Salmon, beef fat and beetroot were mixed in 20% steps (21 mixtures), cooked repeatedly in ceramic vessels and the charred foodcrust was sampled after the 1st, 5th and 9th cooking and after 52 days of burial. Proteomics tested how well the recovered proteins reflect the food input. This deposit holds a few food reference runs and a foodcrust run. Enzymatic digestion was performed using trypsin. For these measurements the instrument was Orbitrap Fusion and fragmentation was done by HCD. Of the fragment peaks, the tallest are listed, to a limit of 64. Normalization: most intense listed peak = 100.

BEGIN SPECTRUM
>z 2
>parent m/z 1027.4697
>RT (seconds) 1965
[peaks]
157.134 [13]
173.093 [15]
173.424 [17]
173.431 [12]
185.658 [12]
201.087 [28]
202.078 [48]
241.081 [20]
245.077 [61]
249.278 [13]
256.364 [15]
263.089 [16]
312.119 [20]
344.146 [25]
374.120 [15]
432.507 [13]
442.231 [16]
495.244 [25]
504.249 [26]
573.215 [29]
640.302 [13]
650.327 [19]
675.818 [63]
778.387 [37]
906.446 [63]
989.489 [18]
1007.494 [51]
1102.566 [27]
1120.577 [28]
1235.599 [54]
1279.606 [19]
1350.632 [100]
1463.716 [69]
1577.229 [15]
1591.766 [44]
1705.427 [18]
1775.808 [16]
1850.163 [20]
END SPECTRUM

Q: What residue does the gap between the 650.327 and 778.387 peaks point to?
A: A gap of 128.060 fits glutamine (Q), residue mass 128.059.

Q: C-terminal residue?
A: D = aspartate.

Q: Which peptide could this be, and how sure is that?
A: ALQEAHQQTLDDLQAEED, 99%

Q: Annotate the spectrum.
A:
263.089: y2
442.231: b4
650.327: b6
778.387: b7
906.446: b8
1007.494: b9
504.249: b9++
1120.577: b10
1235.599: b11
1350.632: b12
675.818: b12++
1463.716: b13
1591.766: b14
245.077: y2-H2O
374.120: y3-H2O
573.215: y5-H2O
989.489: b9-H2O
495.244: b9-H2O++
1102.566: b10-H2O
157.134: a2
173.093: int. EA-CO
201.087: int. EA
344.146: int. LDD

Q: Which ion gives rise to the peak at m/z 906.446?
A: mz=906.446; ion=b8; description=the first 8 residues (ALQEAHQQ), charge 1+

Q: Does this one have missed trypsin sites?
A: No.

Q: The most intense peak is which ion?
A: m/z 1350.632 is b12: the first 12 residues (ALQEAHQQTLDD), charge 1+.

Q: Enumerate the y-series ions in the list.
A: y2.